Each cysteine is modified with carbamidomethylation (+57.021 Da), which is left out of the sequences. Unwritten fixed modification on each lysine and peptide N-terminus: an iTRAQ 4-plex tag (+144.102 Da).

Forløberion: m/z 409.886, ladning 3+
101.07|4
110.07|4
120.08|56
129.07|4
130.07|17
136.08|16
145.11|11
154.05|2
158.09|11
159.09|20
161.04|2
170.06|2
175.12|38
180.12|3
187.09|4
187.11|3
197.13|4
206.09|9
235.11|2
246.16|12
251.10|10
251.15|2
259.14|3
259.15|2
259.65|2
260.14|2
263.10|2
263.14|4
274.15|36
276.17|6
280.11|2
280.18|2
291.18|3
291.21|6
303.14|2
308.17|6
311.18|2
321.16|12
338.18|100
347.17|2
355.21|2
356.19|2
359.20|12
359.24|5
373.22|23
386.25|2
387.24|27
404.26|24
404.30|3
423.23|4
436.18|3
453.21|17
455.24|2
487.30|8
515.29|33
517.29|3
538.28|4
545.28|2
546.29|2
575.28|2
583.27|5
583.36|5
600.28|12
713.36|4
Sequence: EIQIFDYR
Chance of being right: 99%
Calculated mass: 1226.6417 Da; Share of listed intensity explained: 64%; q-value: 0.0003; Protein match: Cilia- and flagella-associated protein 58 (Cfap58, B2RW38); Taxon: Mus musculus; Neutral mass: 1226.636 Da; Residues the ladder does not order: none
Peak identities:
101.07|4 (imm(Q))
110.07|4 (?)
120.08|56 (imm(F))
129.07|4 (?)
130.07|17 (?)
136.08|16 (imm(Y))
145.11|11 (whole tag)
154.05|2 (?)
158.09|11 (y1-NH3+)
159.09|20 (?)
161.04|2 (?)
170.06|2 (?)
175.12|38 (y1+)
180.12|3 (?)
187.09|4 (?)
187.11|3 (?)
197.13|4 (?)
206.09|9 (?)
235.11|2 (int FD-CO)
246.16|12 (a1+)
251.10|10 (?)
251.15|2 (?)
259.14|3 (?)
259.15|2 (?)
259.65|2 (?)
260.14|2 (?)
263.10|2 (int FD)
263.14|4 (?)
274.15|36 (b1+)
276.17|6 (?)
280.11|2 (?)
280.18|2 (?)
291.18|3 (?)
291.21|6 (?)
303.14|2 (?)
308.17|6 (?)
311.18|2 (?)
321.16|12 (y2-NH3+)
338.18|100 (y2+)
347.17|2 (?)
355.21|2 (?)
356.19|2 (?)
359.20|12 (?)
359.24|5 (a2+)
373.22|23 (?)
386.25|2 (?)
387.24|27 (b2+)
404.26|24 (?)
404.30|3 (?)
423.23|4 (?)
436.18|3 (y3-NH3+)
453.21|17 (y3+)
455.24|2 (?)
487.30|8 (a3+)
515.29|33 (b3+)
517.29|3 (?)
538.28|4 (?)
545.28|2 (?)
546.29|2 (?)
575.28|2 (?)
583.27|5 (?)
583.36|5 (?)
600.28|12 (y4+)
713.36|4 (y5+)

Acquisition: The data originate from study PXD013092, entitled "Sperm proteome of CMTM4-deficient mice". The sample is from Mus musculus. The sample: material: sperm; itraq mix: Cmtm4 knockout and wild type. Digestion protease: trypsin. The mass spectrometer was Q Exactive.